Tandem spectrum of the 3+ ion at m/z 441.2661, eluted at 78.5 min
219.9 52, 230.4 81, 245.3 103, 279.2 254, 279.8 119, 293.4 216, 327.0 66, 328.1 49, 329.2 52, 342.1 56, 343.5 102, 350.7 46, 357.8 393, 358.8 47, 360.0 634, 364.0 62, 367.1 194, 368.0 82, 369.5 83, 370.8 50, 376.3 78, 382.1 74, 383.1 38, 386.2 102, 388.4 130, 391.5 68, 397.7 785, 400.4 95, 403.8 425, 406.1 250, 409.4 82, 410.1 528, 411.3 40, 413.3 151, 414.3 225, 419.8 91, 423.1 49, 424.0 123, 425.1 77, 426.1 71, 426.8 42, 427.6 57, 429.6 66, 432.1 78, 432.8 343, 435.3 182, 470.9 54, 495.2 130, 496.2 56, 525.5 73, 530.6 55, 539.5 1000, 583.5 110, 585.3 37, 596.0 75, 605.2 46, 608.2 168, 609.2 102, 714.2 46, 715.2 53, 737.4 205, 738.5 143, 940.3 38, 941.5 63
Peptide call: (tmt)-HAFEIIHLL (99%)
Elemental formula: C61[13C]4H101N14[15N]O14
Calculated mass: 1320.7757 Da
Precursor error: +0.6 ppm
Explained intensity: 53%
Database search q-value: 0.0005
Protein match: Small ribosomal subunit protein uS7 (RPS5, P46782)
Location: 95-103
Species: Homo sapiens
Termini: one end was not made by the enzyme
Order not fixed by the main ion series: A2-F3
Peak labels:
m/z 382.1: y3 +HLL
m/z 495.2: y4 +I
m/z 608.2: y5 +I
m/z 737.4: y6 +E
m/z 369.5: y6 2+
m/z 367.1: b1 +(tmt)-H
m/z 585.3: b3 +AF
m/z 293.4: b3 2+
m/z 714.2: b4 +E
m/z 357.8: b4 2+
m/z 414.3: b5 2+ +I
m/z 940.3: b6 +I
m/z 539.5: b7 2+ +H
m/z 360.0: b7 3+
m/z 397.7: b8 3+ +L
m/z 410.1: a2
m/z 435.3: prec-H2O 3+
m/z 496.2: y4 M+1

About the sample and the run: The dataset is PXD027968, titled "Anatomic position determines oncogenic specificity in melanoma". Sample from Homo sapiens. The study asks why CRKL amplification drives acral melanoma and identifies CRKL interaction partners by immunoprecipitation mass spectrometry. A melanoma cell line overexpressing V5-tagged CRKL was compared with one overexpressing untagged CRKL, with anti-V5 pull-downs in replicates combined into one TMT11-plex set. Experimental condition: strain: WM3918; material: melanoma cells; genotype: CRKL overexpression; extract: anti-V5 immunoprecipitation; multiplexed groups: V5-tagged CRKL bait (6 replicates) and untagged CRKL control (5 replicates). For digestion, trypsin was used. Instrument: Orbitrap Fusion Lumos (fragmentation by CID). Fragment m/z values are accurate only to about 0.5.